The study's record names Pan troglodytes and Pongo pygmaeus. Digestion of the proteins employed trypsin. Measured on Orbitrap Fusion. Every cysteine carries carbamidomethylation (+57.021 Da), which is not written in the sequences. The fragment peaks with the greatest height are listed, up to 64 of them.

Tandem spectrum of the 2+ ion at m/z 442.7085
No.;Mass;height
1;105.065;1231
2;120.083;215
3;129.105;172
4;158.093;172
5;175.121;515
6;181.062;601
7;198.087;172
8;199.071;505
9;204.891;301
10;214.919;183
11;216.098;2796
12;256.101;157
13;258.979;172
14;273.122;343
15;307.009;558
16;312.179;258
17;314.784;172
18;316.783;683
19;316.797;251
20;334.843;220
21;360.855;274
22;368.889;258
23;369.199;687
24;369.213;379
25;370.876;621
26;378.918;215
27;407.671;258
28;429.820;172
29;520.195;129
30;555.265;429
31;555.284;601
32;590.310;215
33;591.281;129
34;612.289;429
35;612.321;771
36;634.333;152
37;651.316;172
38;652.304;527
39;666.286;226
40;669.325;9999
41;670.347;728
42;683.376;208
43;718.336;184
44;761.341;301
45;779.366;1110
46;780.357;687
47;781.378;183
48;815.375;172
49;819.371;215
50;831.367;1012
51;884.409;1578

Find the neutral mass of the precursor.
With 1.00728 as the proton mass, (m/z − 1.00728) × 2 = 883.402 Da.

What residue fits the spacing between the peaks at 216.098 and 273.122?
Peak-to-peak difference 57.024; matches glycine (G), residue mass 57.021.

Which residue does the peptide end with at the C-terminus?
R (arginine).

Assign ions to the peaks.
158.093 y1-NH3; 175.121 y1; 198.087 b2-H2O; 199.071 b2-NH3; 216.098 b2; 273.122 b3; 312.179 y2; 369.199 y3; 555.284 y4; 612.289 y5; 652.304 y6-NH3; 669.325 y6; 780.357 y7-NH3

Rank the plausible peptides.
* SQGGWGHR (prob. 99%)

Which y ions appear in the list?
y1, y2, y3, y4, y5 and y6.